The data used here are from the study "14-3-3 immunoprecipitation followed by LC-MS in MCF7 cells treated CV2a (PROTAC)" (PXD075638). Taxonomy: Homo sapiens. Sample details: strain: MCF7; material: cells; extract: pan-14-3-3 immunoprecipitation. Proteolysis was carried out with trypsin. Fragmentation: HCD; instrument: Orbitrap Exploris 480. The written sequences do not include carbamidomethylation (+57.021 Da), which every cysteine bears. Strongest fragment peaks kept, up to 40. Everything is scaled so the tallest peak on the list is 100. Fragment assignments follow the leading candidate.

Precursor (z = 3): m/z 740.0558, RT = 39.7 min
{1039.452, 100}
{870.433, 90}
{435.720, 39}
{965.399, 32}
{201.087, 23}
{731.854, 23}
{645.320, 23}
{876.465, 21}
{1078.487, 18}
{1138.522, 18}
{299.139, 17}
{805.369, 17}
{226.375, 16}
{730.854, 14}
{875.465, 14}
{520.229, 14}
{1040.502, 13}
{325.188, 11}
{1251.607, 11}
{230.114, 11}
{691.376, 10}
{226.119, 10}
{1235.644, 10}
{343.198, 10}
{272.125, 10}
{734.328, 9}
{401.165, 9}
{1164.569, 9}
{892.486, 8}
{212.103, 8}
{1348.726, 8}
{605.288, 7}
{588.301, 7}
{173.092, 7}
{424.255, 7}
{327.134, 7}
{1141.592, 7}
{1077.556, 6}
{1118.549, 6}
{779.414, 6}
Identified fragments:
588.30,y5
645.32,y6
870.43,y8
435.72,y8 2+
1141.59,y11
327.13,b2
779.41,b6
892.49,b7
1235.64,b11
1348.73,b12
875.47,b7-NH3
299.14,a2
Best match: YYNKPLLGQTGLPQGPSEQK
Confidence: 90%
Monoisotopic mass: 2217.1430 Da
Share of listed intensity explained: 34%
Bond coverage: 8 of 19
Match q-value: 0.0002
Source protein: Cadherin EGF LAG seven-pass G-type receptor 2 (CELSR2, Q9HCU4)
Protein positions: 1459-1478
Protein's organism: Homo sapiens
Residues the ladder does not order: N3-L6, G8-Q9, T10-G11, P13-Q14, P16-K20
Further peaks fit a co-eluting peptide: QTIVPVCSYEER, 2+, precursor 740.86. Ions: b2 230.11, b3 343.20, y8 1039.45, y9 1138.52, y10 1251.61